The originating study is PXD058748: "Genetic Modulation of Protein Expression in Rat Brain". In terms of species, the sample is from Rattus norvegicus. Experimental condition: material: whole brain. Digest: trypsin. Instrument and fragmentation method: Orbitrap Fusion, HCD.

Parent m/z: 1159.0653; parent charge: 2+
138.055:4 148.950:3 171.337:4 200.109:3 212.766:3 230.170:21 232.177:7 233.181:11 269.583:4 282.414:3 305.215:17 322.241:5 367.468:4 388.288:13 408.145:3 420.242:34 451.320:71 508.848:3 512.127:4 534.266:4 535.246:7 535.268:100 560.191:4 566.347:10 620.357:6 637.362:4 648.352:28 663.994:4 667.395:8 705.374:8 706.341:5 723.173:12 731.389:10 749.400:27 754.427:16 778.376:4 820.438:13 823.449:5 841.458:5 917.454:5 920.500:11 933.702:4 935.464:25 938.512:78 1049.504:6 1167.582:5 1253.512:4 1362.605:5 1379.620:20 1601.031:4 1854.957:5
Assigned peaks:
y1	451.320
y2	566.347
y3	667.395
y4	754.427
y5	841.458
y6	938.512
y8	1167.582
b1	420.242
b2	535.268
b3	648.352
b4	749.400
b5	820.438
b6	935.464
b7	1049.504
b10	1379.620
y5-H2O	823.449
y6-H2O	920.500
b4-H2O	731.389
b6-H2O	917.454
b10-NH3	1362.605
a3	620.357
tag ion	305.215
Best candidate: [+304.2071]-DDITADNTNDPSSTDK[+304.2071]
Probability: 99%
Modifications: a TMTpro tag on the N-terminus and a TMTpro tag on K16
Elemental formula: C82[13C]14H155N21[15N]4O40
Theoretical neutral mass: 2316.1214 Da
Mass error: -2.3 ppm
Intensity explained: 75%
Backbone bonds with an ion: 14 of 15
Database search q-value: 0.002
Order not shown by the fragments: N9-D10